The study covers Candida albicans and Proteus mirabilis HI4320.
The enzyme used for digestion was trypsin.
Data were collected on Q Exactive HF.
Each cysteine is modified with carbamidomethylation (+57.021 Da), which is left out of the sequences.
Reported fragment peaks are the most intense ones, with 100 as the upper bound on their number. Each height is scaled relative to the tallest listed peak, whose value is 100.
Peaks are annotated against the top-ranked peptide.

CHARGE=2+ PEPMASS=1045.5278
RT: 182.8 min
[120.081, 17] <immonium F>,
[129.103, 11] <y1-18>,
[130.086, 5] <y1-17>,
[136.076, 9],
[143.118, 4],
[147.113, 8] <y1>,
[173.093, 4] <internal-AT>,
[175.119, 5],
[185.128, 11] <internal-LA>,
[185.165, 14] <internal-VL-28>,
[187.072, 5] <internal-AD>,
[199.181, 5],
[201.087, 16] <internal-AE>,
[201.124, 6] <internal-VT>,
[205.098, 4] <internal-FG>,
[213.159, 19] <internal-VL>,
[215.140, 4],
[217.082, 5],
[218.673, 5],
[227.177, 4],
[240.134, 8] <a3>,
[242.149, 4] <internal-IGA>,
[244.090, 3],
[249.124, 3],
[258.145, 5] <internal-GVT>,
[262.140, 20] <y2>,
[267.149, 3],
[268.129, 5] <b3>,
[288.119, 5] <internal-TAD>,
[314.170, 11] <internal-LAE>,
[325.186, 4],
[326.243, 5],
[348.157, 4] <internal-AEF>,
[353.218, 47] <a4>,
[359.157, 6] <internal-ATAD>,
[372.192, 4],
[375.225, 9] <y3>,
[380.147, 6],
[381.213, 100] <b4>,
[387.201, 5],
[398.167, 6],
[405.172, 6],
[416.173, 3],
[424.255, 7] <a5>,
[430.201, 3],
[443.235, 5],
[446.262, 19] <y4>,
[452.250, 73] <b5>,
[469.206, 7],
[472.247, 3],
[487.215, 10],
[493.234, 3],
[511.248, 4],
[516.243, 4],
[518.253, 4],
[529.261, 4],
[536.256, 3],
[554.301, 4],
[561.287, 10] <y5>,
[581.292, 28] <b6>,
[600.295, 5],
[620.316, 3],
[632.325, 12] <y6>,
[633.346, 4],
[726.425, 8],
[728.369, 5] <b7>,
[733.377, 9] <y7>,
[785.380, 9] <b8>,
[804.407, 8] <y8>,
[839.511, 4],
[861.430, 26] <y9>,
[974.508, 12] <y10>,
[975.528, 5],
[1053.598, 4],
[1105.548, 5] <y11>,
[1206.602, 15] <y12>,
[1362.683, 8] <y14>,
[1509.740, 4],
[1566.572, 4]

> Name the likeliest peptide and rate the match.
(-17.03)-QGVLAEFGVTMIGATADAIDK
Reliability: almost certain

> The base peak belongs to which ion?
mz=381.213; ion=b4; description=the first 4 residues (QGVL), charge 1+